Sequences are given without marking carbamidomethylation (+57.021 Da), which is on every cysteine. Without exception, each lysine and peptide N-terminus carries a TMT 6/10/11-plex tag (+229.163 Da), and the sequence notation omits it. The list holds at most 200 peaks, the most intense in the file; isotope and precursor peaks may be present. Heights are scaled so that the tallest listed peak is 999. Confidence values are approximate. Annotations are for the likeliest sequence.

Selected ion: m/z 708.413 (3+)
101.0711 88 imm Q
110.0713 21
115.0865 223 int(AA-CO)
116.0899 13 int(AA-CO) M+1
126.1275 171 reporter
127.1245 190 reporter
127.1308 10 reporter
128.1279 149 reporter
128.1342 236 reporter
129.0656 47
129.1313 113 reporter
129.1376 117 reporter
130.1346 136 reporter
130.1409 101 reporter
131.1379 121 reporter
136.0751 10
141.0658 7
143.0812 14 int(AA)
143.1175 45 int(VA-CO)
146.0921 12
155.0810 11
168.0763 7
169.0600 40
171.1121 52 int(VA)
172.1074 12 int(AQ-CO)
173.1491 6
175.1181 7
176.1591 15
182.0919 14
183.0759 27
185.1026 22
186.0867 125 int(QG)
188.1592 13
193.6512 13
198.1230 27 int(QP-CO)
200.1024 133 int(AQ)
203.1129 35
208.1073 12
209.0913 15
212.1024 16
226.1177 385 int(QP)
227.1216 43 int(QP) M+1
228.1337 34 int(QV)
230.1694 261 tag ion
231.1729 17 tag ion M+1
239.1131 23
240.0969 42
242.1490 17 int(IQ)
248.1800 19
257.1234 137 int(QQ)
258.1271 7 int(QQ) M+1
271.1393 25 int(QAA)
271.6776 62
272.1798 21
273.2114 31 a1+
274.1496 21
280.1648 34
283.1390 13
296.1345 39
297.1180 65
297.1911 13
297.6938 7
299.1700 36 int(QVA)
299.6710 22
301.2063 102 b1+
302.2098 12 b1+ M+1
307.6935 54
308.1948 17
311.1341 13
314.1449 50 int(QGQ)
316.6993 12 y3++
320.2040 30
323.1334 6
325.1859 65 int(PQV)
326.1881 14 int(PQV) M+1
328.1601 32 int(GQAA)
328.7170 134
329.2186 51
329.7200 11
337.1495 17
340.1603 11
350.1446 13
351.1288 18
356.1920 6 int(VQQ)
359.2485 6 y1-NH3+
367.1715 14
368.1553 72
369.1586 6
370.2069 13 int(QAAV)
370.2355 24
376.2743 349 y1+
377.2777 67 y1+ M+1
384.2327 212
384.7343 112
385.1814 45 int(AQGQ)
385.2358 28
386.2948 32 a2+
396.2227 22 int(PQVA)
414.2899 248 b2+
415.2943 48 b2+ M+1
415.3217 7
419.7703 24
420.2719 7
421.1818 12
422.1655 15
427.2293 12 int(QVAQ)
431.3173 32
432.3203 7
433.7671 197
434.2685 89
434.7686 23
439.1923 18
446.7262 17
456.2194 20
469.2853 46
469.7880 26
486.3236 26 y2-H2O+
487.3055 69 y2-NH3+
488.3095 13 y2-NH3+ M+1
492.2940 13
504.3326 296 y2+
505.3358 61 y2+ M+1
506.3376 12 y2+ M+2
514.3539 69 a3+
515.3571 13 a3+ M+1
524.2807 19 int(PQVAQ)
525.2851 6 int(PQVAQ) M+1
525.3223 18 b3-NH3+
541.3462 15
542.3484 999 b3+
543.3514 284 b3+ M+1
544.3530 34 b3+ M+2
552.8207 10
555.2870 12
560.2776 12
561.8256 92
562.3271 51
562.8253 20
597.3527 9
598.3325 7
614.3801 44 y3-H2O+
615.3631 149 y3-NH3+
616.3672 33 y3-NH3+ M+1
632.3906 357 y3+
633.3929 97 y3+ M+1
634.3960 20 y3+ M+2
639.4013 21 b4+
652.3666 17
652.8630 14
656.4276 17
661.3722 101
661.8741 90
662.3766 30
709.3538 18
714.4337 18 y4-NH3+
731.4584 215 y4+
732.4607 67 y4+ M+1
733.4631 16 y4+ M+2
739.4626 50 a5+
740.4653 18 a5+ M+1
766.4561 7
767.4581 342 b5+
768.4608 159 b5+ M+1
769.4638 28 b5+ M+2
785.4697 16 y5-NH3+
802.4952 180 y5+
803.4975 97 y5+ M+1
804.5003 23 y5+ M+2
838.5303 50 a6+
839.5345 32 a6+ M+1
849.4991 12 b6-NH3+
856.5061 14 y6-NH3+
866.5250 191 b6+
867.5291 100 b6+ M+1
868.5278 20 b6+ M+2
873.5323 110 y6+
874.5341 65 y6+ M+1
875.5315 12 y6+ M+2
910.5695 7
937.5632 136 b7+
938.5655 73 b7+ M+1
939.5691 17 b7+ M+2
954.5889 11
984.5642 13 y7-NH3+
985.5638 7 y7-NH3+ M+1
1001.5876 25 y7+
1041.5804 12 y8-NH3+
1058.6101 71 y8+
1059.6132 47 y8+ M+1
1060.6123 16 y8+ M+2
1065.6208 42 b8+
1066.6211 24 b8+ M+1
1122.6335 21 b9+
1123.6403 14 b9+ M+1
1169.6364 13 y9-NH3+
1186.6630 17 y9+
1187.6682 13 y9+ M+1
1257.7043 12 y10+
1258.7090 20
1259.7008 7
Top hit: AIQPQVAQGQAAVQQK
Chance of being right: 0.99
PTMs: only the fixed ones
Theoretical neutral mass: 2122.2264 Da
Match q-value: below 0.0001
Protein's organism: Mus musculus
Observed mass: 2122.217 Da
Order taken from the database: none

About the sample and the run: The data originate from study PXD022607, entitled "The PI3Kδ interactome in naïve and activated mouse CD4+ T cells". The analysed material came from Mus musculus. Experimental condition: material: CD4+ T cell blasts; extract: streptavidin affinity purification; mixed: p110δ-AviTag vs control pull-down, unstimulated vs TCR-stimulated. The proteins had been digested by trypsin. Instrument used: Q Exactive Plus. Fragmentation used: HCD.